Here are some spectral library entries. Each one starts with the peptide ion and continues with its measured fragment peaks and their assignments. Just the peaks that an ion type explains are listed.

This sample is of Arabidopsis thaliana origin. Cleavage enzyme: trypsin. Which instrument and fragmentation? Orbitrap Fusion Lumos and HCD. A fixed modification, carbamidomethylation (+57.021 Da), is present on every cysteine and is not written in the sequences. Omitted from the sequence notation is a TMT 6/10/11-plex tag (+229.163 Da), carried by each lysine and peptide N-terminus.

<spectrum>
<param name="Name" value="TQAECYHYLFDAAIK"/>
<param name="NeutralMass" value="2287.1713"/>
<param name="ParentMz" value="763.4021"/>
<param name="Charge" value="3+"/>
<Mz>110.071 120.081 136.076 230.170 273.134 301.130 331.218 376.276 489.361 530.315 560.260 560.398 631.436 641.792 659.358 698.334 746.462 757.392 771.866 791.391 819.389 829.382 864.901 893.531 954.457 982.452 1006.615 1119.508 1169.678</Mz>
<int>59.4 4.8 25.3 32.4 7.5 5.0 10.0 67.2 24.7 6.3 100.0 22.7 35.1 42.3 16.6 19.8 30.8 4.0 5.4 5.8 37.5 20.1 8.4 54.7 14.9 73.8 41.2 9.0 21.6</int>
<ion>"immonium H" "immonium F" "immonium Y" "tag ion" "internal-YH-28" "internal-YH" "b1" "y1" "y2" "b3" "b7(2+)" "y3" "y4" "b8(2+)" "b4" "b9(2+)" "y5" "precursor-18(3+)" "b10(2+)" "a5" "b5" "b11(2+)" "b12(2+)" "y6" "a6" "b6" "y7" "b7" "y8"</ion>
</spectrum>
Confidence: 0.99